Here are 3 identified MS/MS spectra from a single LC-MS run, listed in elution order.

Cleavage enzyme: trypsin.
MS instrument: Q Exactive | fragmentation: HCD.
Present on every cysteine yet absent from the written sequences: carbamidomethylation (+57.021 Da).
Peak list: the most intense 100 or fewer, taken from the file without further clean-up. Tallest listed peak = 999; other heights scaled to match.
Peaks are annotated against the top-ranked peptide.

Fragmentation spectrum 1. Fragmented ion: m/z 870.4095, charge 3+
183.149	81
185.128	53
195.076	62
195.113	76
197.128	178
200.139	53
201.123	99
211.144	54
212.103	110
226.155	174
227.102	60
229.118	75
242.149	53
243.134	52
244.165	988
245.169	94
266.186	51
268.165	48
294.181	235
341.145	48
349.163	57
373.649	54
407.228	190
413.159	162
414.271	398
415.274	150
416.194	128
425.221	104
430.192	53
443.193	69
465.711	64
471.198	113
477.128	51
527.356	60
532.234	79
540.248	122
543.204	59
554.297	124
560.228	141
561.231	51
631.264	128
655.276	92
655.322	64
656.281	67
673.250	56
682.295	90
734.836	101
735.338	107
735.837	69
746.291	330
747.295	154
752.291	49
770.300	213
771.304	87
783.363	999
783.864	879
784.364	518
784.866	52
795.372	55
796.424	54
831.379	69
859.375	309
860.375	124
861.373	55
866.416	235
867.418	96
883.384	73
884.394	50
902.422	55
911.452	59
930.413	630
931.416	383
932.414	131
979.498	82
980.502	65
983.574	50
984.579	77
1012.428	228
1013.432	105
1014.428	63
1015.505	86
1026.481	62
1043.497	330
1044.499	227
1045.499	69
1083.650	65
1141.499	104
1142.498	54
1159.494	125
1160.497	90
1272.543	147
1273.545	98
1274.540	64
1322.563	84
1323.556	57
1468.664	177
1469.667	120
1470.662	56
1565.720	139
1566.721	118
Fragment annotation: 783.36 is y13++; 244.17 is y2; 783.86 is y13++ M+1; 930.41 is b8; 784.36 is y13++ M+2; 931.42 is b8 M+1; 746.29 is b6; 1043.50 is b9; 859.38 is b7; 294.18 is int(PPV); 866.42 is y15-H2O++; 1044.50 is b9 M+1; 407.23 is y3; 197.13 is int(PV); 1468.66 is y12; 226.16 is y2-H2O; 413.16 is b3; 747.30 is b6 M+1; 1272.54 is y10; 560.23 is b4; 1565.72 is y13; 932.41 is b8 M+2; 631.26 is b5; 860.38 is b7 M+1; 554.30 is y4; 540.25 is int(PPVMD); 1469.67 is y12 M+1; 1566.72 is y13 M+1; 471.20 is int(HFAD); 212.10 is b2-CH4SO; 735.34 is y12++ M+1; 1141.50 is y9; 425.22 is int(PPVM); 734.84 is y12++; 201.12 is int(DI-CO); 1273.55 is y10 M+1; 245.17 is y2 M+1; 655.28 is int(PPVMDD); 682.30 is b6-CH4SO; 1015.51 is a9; 979.50 is b9-CH4SO; 183.15 is int(LP-CO); 532.23 is a4; 195.11 is int(PP); 229.12 is int(DI); 831.38 is a7; 735.84 is y12++ M+2; 1045.50 is b9 M+2; 443.19 is int(PVMD); 656.28 is int(PPVMDD) M+1; 980.50 is b9-CH4SO M+1; 1274.54 is y10 M+2; 465.71 is b8++; 1026.48 is y8; 543.20 is b4-NH3; 911.45 is y7; 349.16 is b3-CH4SO; 673.25 is int(PVMDDD); 1470.66 is y12 M+2; 902.42 is a8; 795.37 is b7-CH4SO; 861.37 is b7 M+2; 373.65 is b6++; 796.42 is y6; 1142.50 is y9 M+1; 211.14 is int(LP); 430.19 is b7++; 185.13 is int(IA); 784.87 is y13++ M+3; 243.13 is int(IE); 477.13 is int(MDDD); 561.23 is b4 M+1
Proposed sequence: M[Oxidation]QHFADIALPPVMDDDIEFYPK picked at isotope +1, 99%
Bonds covered: 16 of 21
Order taken from the database: M1-H3, P11-V12, I17-E18, P21-K22

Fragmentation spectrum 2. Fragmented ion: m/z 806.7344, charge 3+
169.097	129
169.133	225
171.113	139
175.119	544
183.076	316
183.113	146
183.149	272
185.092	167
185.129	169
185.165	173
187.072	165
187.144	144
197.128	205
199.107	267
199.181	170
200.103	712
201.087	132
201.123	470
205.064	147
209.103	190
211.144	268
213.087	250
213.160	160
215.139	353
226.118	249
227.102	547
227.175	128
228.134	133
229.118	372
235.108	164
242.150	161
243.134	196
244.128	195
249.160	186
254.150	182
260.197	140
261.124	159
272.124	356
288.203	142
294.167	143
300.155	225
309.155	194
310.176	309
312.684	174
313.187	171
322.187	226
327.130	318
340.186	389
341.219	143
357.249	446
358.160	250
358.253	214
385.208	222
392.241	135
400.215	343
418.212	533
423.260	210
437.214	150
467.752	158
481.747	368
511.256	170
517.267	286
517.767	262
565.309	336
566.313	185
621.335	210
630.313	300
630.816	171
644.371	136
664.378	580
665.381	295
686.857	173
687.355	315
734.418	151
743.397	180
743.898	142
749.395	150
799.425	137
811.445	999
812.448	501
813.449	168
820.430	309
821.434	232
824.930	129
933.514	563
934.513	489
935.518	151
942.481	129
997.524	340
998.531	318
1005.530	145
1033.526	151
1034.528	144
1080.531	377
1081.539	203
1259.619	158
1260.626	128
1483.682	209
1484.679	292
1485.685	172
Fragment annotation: 811.45 is y6; 200.10 is b2; 664.38 is y5; 933.51 is b9; 175.12 is y1; 812.45 is y6 M+1; 934.51 is b9 M+1; 997.52 is y7; 565.31 is y4; 327.13 is int(PDN); 998.53 is y7 M+1; 183.08 is b2-NH3; 820.43 is b8; 665.38 is y5 M+1; 1484.68 is y11 M+1; 821.43 is b8 M+1; 322.19 is int(ALH); 300.16 is int(LDA); 1483.68 is y11; 566.31 is y4 M+1; 1485.69 is y11 M+2; 813.45 is y6 M+2; 935.52 is b9 M+2; 437.21 is int(DALH); 749.40 is b7; 288.20 is y2
Proposed sequence: AQLDALHALPDNCWFVNYLR picked at isotope +2, 95%
Bonds covered: 10 of 19
Order taken from the database: A1-Q2, L3-H7, P10-C13, N17-Y18

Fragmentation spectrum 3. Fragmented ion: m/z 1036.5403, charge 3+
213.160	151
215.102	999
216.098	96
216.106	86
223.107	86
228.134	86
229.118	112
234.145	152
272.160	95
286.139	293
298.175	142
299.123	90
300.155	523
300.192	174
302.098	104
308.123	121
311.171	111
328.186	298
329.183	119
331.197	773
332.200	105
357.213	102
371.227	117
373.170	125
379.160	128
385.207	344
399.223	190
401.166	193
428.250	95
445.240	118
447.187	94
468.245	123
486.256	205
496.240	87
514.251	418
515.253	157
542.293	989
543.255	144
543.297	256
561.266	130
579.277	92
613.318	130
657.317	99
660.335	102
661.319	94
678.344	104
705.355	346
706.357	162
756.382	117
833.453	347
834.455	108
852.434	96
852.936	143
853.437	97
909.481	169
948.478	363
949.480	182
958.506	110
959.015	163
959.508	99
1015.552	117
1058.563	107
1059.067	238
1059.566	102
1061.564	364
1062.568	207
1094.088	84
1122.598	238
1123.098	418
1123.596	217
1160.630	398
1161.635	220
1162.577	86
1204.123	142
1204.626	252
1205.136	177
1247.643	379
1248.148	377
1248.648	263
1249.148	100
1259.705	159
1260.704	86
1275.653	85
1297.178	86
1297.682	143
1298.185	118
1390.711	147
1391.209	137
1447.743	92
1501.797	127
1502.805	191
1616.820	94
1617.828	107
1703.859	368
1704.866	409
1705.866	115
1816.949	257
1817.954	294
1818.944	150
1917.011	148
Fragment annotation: 215.10 is b2; 542.29 is y5; 331.20 is y3; 300.16 is int(IGE); 514.25 is b5; 1123.10 is y21++ M+1; 1704.87 is y15 M+1; 1160.63 is y10; 1247.64 is y23++; 1248.15 is y23++ M+1; 1703.86 is y15; 1061.56 is y9; 948.48 is y8; 833.45 is y7; 705.36 is y6; 385.21 is b4; 328.19 is b3; 1817.95 is y16 M+1; 286.14 is int(GEV); 1248.65 is y23++ M+2; 1816.95 is y16; 543.30 is y5 M+1; 1204.63 is y22++ M+1; 1059.07 is y19++ M+1; 1122.60 is y21++; 1161.64 is y10 M+1; 1123.60 is y21++ M+2; 1062.57 is y9 M+1; 486.26 is a5; 1502.81 is y13 M+1; 399.22 is int(VIGE); 949.48 is y8 M+1; 1205.14 is y22++ M+2; 300.19 is a3; 959.02 is y17++ M+1; 706.36 is y6 M+1; 1259.71 is y11; 515.25 is b5 M+1; 234.15 is y2; 213.16 is int(VI); 1818.94 is y16 M+2; 852.94 is y15++ M+1; 1297.68 is y24++ M+1; 1204.12 is y22++; 613.32 is b6; 379.16 is int(SYGA); 1501.80 is y13; 373.17 is int(GEVS); 308.12 is int(SYG); 329.18 is int(GASL); 1298.19 is y24++ M+2; 445.24 is y4; 371.23 is int(ASLV); 1705.87 is y15 M+2; 229.12 is int(EV); 958.51 is y17++; 834.46 is y7 M+1; 1617.83 is y14 M+1; 1058.56 is y19++; 332.20 is y3 M+1; 1059.57 is y19++ M+2; 357.21 is a4; 1249.15 is y23++ M+3; 959.51 is y17++ M+2; 853.44 is y15++ M+2; 852.43 is y15++; 216.10 is int(GAS); 272.16 is int(ASL); 1616.82 is y14; 496.24 is b5-H2O; 228.13 is int(QV); 1260.70 is y11 M+1; 216.11 is b2 M+1; 1297.18 is y24++; 1094.09 is y20++
Proposed sequence: DVIGEVSYGASLVLSDNQVVIDKYPNPSK picked at isotope +1, 99%
Bonds covered: 24 of 28
Order taken from the database: D1-V2, S11-L12, N17-Q18, S28-K29